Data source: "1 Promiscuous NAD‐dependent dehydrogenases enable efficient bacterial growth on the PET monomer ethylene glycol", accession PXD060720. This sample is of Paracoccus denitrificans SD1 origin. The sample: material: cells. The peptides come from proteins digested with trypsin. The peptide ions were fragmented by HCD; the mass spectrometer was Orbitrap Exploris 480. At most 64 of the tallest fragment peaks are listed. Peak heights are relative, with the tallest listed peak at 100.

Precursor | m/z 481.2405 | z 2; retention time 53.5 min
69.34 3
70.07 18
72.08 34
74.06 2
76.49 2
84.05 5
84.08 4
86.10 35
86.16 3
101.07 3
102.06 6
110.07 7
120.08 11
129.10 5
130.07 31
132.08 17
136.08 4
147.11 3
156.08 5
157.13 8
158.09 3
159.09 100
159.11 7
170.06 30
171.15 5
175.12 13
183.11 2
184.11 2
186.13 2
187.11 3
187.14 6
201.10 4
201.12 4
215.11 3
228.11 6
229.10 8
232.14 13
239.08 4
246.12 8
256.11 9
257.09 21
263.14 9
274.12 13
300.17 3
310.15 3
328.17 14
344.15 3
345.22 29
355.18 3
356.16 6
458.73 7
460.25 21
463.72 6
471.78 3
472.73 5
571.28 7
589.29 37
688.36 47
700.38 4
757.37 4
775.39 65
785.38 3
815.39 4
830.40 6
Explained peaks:
mz,ion
175.12,y1
232.14,y2
345.22,y3
460.25,y4
589.29,y5
688.36,y6
775.39,y7
274.12,b2
158.09,y1-NH3
215.11,y2-NH3
571.28,y5-H2O
256.11,b2-H2O
355.18,b3-H2O
246.12,a2
472.73,parent-NH3++
159.11,int(SV-CO)
187.11,int(SV)
344.15,int(VED)
72.08,imm(V)
84.05,imm(E-H2O)
86.10,imm(L/I)
102.06,imm(E)
159.09,imm(W)
Proposed sequence: WSVEDLGR
How sure: secure
Mods: none; Elemental formula: C42H64N12O14; Theoretical neutral mass: 960.4665 Da; Matched intensity: 62%; Protein: DNA topoisomerase 4 subunit A (parC, A1B539); Protein positions: 259-266; Taxon: Paracoccus denitrificans; Neutral mass: 960.466 Da